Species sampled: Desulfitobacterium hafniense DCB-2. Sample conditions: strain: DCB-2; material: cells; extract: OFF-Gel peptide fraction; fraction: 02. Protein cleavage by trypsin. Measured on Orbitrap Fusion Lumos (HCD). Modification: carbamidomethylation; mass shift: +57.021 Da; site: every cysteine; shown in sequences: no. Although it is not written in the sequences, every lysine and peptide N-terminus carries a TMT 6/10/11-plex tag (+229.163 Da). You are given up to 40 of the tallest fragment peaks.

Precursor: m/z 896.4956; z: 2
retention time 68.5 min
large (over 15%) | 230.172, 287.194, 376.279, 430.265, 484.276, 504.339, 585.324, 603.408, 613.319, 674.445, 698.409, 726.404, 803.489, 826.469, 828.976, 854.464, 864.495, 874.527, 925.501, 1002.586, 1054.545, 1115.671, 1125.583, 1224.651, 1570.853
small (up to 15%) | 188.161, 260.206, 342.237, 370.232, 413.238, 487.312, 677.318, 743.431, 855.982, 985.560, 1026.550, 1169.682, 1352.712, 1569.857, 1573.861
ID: GM[Oxidation]NELQAEAVQK
Probability correct: 0.99
Modifications: oxidation on M2 | Intensity explained: 76% | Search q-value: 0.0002 | Precursor neutral mass: 1790.977 Da | Order not shown by the fragments: M2-E4
Peak identities: 230.172 = tag ion | 287.194 = b1 | 370.232 = b2-64 | 376.279 = y1 | 484.276 = b3-64 | 487.312 = y2-17 | 504.339 = y2 | 603.408 = y3 | 613.319 = b4-64 | 674.445 = y4 | 677.318 = b4 | 726.404 = b5-64 | 803.489 = y5 | 854.464 = b6-64 | 864.495 = precursor-64^2+ | 874.527 = y6 | 925.501 = b7-64 | 985.560 = y7-17 | 1002.586 = y7 | 1054.545 = b8-64 | 1115.671 = y8 | 1125.583 = b9-64 | 1224.651 = b10-64 | 1352.712 = b11-64